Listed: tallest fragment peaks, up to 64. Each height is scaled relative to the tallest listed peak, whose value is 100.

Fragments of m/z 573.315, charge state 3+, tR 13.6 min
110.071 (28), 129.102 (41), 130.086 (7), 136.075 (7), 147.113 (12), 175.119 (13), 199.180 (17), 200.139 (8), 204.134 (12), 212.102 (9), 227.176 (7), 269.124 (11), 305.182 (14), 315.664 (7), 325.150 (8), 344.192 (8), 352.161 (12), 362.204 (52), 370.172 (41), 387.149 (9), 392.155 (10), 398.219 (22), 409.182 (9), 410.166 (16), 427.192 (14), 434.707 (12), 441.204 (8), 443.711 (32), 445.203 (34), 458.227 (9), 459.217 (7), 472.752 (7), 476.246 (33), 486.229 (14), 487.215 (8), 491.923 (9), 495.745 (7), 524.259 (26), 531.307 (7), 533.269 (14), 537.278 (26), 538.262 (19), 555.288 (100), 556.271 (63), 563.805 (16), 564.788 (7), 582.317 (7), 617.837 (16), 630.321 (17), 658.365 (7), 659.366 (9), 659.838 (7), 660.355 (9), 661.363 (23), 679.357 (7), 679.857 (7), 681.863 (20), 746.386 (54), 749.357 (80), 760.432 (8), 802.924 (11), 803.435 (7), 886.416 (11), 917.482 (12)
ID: LLEQAVKENRYQAR (confident, 99%)
Theoretical neutral mass: 1716.9271 Da
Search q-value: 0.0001
Taxon: Akkermansia muciniphila
Neutral mass: 1716.923 Da
Fragment assignments:
136.075 → Imm-Y
175.119 → y(1)
199.180 → a(2)
227.176 → b(2)
537.278 → y(4)
582.317 → y(9)++
617.837 → y(10)++
681.863 → y(11)++
746.386 → y(12)++
802.924 → y(13)++

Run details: Sample from Akkermansia muciniphila ATCC BAA-835. The sample: strain: MucT (ATCC BAA-835); material: cells; medium: basal medium; treatment: vehicle control; time: 12 h. Enzyme: trypsin. Instrument used: Orbitrap Exploris 480. Fragmentation used: HCD.